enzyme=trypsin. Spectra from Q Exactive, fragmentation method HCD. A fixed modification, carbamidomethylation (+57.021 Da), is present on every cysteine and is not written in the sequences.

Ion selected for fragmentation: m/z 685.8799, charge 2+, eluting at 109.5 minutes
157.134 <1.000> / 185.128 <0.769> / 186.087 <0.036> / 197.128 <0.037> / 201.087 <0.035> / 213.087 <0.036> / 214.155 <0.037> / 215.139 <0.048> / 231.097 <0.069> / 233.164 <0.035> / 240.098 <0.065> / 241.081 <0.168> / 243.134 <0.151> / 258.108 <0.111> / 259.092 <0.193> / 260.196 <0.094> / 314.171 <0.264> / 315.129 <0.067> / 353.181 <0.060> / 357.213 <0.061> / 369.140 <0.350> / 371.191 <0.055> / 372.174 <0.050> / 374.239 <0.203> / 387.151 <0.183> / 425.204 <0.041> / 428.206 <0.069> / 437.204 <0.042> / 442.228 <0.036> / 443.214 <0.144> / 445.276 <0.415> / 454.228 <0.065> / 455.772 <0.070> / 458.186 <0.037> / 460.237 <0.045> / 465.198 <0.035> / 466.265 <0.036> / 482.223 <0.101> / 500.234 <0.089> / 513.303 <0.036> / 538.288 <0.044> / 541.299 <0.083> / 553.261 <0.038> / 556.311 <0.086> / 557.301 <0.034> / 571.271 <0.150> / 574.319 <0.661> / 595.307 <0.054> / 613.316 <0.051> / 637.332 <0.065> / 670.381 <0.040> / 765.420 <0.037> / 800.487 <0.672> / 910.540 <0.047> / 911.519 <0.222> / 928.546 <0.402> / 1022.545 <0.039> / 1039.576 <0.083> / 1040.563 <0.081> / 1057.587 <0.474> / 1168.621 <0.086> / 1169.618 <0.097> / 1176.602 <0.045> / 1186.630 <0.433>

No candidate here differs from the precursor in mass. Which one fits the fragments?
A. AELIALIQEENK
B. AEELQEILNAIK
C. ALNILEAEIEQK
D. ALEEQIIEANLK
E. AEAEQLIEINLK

Result: D, ALEEQIIEANLK. Matched b and y fragment ions: 3 for A, 7 for B, 2 for C, 12 for D and 3 for E.

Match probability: 99%
Interpreted peaks: 157.134 is a2, 185.128 is b2, 186.087 is internal AN, 201.087 is internal EA, 215.139 is internal LE-CO, 231.097 is internal EE-CO, 240.098 is internal EQ-H2O, 241.081 is internal EE-H2O, 243.134 is internal LE, 258.108 is internal EQ, 259.092 is internal EE, 260.196 is y2, 314.171 is b3, 315.129 is internal EAN, 353.181 is internal EQI-H2O, 357.213 is y3-NH3, 369.140 is internal EEQ-H2O, 371.191 is internal EQI, 372.174 is internal LEE, 374.239 is y3, 387.151 is internal EEQ, 425.204 is b4-H2O, 443.214 is b4, 445.276 is y4, 455.772 is y8-H2O²⁺, 500.234 is internal LEEQ, 553.261 is b5-H2O, 556.311 is y5-H2O, 571.271 is b5, 574.319 is y5, 670.381 is y6-NH3, 800.487 is y7, 910.540 is y8-H2O, 911.519 is y8-NH3, 928.546 is y8, 1039.576 is y9-H2O, 1040.563 is y9-NH3, 1057.587 is y9, 1168.621 is y10-H2O, 1169.618 is y10-H2O isotope, 1186.630 is y10